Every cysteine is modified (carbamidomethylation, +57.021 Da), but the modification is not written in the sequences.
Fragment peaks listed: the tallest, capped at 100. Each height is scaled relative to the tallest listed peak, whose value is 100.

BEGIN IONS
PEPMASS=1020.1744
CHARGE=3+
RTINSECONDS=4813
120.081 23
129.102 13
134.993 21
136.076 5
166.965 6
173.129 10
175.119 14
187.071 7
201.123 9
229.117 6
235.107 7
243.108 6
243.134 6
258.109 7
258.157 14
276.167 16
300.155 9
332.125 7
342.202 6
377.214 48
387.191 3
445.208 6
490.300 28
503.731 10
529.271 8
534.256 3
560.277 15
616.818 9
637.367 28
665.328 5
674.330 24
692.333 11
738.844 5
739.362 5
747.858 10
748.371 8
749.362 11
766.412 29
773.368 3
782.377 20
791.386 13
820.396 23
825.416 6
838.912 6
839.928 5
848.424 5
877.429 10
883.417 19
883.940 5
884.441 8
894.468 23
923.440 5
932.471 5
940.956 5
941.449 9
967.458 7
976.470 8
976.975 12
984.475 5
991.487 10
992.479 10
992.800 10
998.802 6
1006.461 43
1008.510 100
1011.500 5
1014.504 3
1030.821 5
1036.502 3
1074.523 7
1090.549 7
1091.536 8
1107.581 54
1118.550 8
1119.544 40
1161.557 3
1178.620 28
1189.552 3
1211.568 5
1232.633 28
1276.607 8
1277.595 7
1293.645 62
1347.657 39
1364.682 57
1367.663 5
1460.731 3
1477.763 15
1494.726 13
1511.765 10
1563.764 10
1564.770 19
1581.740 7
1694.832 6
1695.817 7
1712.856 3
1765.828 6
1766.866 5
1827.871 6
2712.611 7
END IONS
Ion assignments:
175.12 → y1 +R
276.17 → y2 +T
377.21 → y3 +T
490.30 → y4 +L
637.37 → y5 +F
766.41 → y6 +E
894.47 → y7 +Q
1008.51 → y8 +N
1107.58 → y9 +V
1178.62 → y10 +A
1293.65 → y11 +D
1364.68 → y12 +A
1477.76 → y13 +L
258.16 → b2 +RT
529.27 → b5 +PSS
692.33 → b6 +Y
749.36 → b7 +G
820.40 → b8 +A
877.43 → b9 +G
1006.46 → b10 +E
503.73 → b10 2+
1119.54 → b11 +L
560.28 → b11 2+
1232.63 → b12 +L
616.82 → b12 2+
1347.66 → b13 +D
674.33 → b13 2+
1494.73 → b14 +F
747.86 → b14 2+
1581.74 → b15 +S
791.39 → b15 2+
1694.83 → b16 +L
940.96 → b18 2+ +AD
976.47 → b19 2+ +A
1211.57 → b23 2+
991.49 → y8-NH3
1090.55 → y9-NH3
1276.61 → y11-NH3
1460.73 → y13-NH3
665.33 → b13-H2O 2+
739.36 → b14-NH3 2+
1563.76 → b15-H2O
782.38 → b15-H2O 2+
838.91 → b16-H2O 2+
967.46 → b19-H2O 2+
1074.52 → b21-NH3 2+
1014.50 → precursor-NH3 3+
173.13 → SL-CO internal
187.07 → GE internal
201.12 → SL internal
229.12 → LD internal
235.11 → FS internal
243.11 → NQ internal
243.13 → EL internal
258.11 → QE internal
300.16 → GEL internal
342.20 → LLD internal
120.08 → Imm-F
136.08 → Imm-Y
941.45 → b18 2+ isotope
976.98 → b19 2+ isotope
ID: RTPSSYGAGELLDFSLADAVNQEFLTTR, confident
PTMs: none
Elemental formula: C134H208N36O46
Error: -1.0 ppm
Matched intensity: 79%
Cleavages seen: 24 of 27
Protein: Desmin (DES, P17661)
Protein positions: 78-105
Organism: Homo sapiens
Stretches of unproven order: R1-T2, P3-S5

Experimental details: In terms of species, the sample is from Homo sapiens. Recorded for this sample: run type: fraction series; material: ureter tissue; clinical group: healthy; extract: whole tissue protein extract, OFFGel isoelectric focusing prefractionation, tryptic digest; method: Q Exactive, 120 min reversed-phase gradient, DDA; fraction: OFFGel fraction 2. Acquired with HCD fragmentation.